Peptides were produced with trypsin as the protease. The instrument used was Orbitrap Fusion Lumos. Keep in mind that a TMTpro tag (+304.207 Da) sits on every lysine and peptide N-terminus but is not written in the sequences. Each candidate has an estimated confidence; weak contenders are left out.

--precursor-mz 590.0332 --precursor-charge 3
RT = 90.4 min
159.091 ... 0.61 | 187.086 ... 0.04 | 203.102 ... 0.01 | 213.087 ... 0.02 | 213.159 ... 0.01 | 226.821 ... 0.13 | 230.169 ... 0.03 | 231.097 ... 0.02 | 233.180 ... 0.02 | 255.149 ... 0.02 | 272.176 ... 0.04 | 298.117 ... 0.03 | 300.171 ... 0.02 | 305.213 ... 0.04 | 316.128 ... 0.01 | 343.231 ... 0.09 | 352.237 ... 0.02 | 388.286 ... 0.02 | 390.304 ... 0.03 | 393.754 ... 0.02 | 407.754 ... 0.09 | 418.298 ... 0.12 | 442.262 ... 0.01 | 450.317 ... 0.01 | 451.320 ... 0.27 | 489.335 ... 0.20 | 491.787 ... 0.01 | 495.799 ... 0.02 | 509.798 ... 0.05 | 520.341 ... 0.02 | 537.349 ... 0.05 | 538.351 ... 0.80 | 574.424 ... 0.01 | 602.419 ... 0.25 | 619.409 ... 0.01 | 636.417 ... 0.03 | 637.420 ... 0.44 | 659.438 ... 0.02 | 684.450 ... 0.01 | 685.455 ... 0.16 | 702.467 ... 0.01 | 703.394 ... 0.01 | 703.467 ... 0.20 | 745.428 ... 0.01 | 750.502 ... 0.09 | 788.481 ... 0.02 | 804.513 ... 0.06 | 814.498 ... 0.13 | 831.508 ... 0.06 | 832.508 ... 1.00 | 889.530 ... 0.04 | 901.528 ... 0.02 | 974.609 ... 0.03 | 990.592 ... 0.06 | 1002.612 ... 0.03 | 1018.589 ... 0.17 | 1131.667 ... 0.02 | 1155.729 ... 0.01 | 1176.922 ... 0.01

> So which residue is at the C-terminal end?
Lysine, K.

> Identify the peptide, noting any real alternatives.
LALTEWLVSK
Probability correct: 0.99

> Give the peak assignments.
159.091 [imm. W], 203.102 [int. TE-CO], 213.087 [int. TE-H2O], 213.159 [int. LV], 231.097 [int. TE], 272.176 [int. WL-CO], 298.117 [int. EW-H2O], 300.171 [int. WL], 305.213 [tag ion], 316.128 [int. EW], 390.304 [a1], 418.298 [b1], 451.320 [y1], 489.335 [b2], 520.341 [y2-H2O], 538.351 [y2], 574.424 [a3], 602.419 [b3], 619.409 [y3-H2O], 637.420 [y3], 685.455 [b4-H2O], 703.467 [b4], 750.502 [y4], 804.513 [a5], 814.498 [b5-H2O], 832.508 [b5], 990.592 [a6], 1018.589 [b6], 1131.667 [b7]

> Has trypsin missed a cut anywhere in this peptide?
No, none.

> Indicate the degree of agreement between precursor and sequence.
Referenced to the computed m/z of 590.0337, the error is -0.8 ppm.